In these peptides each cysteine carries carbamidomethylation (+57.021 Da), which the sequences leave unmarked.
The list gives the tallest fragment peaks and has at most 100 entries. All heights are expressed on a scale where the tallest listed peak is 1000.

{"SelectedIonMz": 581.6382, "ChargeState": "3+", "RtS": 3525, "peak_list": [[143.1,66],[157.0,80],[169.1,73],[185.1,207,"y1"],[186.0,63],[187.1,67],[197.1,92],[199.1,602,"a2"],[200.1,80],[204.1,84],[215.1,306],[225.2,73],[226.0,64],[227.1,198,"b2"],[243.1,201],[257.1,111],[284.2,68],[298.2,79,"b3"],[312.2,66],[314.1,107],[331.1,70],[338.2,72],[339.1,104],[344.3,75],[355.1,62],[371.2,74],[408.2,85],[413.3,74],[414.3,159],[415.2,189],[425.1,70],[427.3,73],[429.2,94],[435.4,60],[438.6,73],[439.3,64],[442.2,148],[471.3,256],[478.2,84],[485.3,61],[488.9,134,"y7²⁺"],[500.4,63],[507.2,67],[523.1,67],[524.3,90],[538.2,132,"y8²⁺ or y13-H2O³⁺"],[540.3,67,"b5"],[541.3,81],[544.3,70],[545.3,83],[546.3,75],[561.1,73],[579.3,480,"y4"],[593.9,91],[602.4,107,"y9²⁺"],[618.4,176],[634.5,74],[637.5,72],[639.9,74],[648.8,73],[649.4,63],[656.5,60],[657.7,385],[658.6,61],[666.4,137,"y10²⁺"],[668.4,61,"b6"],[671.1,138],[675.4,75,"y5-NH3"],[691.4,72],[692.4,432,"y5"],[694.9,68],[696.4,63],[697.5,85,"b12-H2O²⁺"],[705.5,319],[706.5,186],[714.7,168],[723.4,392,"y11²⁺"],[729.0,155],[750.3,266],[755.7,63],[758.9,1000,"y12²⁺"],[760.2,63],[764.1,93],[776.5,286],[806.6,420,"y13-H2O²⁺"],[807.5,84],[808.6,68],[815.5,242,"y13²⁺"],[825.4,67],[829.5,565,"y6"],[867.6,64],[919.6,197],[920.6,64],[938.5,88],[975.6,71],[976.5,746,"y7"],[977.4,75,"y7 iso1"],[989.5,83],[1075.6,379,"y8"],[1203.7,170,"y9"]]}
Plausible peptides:
* LLANQQVFHISCFR[Label:13C(6)15N(4)], probability 99%
Modifications: a heavy SILAC label on R14
Precursor error: -1.9 ppm
Bond coverage: 11 of 13
Order taken from the database: S11-F13

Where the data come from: Source organism: Homo sapiens. Sample details: strain: HEK293 Flp-In T-REx; material: whole cell lysate; medium: SILAC DMEM high glucose with 10% dialyzed FBS; time: 72 h after siRNA transfection; silac mix: TRABD siRNA versus non-targeting siRNA. Peptides were generated by digestion with trypsin. Data were collected with HCD fragmentation on Orbitrap Ascend. Fragment tolerance: 0.5 m/z.